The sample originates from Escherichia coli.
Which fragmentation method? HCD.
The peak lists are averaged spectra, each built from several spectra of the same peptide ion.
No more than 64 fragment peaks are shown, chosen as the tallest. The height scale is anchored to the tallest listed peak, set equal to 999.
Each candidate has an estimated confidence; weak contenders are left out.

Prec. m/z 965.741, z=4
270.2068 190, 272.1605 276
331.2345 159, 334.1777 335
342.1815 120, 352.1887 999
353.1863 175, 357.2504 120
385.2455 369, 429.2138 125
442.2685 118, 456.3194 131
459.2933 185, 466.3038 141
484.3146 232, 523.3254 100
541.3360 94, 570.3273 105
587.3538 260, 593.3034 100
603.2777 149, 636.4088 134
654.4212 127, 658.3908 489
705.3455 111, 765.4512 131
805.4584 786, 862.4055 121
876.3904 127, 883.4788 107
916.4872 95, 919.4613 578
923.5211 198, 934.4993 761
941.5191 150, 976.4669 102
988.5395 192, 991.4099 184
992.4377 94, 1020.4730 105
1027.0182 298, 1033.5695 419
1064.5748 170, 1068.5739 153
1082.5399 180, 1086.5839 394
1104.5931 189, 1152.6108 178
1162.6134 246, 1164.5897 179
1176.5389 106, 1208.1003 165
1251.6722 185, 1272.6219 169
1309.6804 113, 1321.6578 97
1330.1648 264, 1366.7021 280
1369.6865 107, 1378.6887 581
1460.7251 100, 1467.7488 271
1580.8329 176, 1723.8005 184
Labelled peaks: {"272.1605": "b3", "331.2345": "y3", "342.1815": "int(PPF)", "357.2504": "a4", "385.2455": "b4", "429.2138": "int(PPFS)", "442.2685": "y4-NH3", "456.3194": "a5", "459.2933": "y4", "466.3038": "b5-H2O", "484.3146": "b5", "523.3254": "b6-H2O", "541.3360": "b6", "587.3538": "y5", "636.4088": "b7-H2O", "654.4212": "b7", "658.3908": "y6", "765.4512": "b8-H2O", "805.4584": "y7", "883.4788": "y16^2+", "916.4872": "y8-H2O", "919.4613": "y25^3+", "923.5211": "b10-H2O", "934.4993": "y8", "1027.0182": "y19^2+", "1033.5695": "y9", "1082.5399": "y20-NH3^2+", "1086.5839": "b11-H2O", "1104.5931": "b11", "1162.6134": "y10", "1164.5897": "y21^2+", "1208.1003": "y22^2+", "1272.6219": "y23-H2O^2+", "1309.6804": "y11", "1321.6578": "y24-NH3^2+", "1330.1648": "y24^2+", "1366.7021": "y12", "1369.6865": "y25-H2O^2+", "1378.6887": "y25^2+", "1467.7488": "y13", "1580.8329": "y14"}
Plausible peptides: {"GTLLVGLEGTYPPFSFQGDDGKLTGFEVEFAQQLAK": "99%"}
Monoisotopic mass: 3858.9356 Da
Intensity explained: 70%
Backbone bonds with an ion: 23 of 35
Protein: L-cystine-binding protein TcyJ (tcyJ, P0AEM9)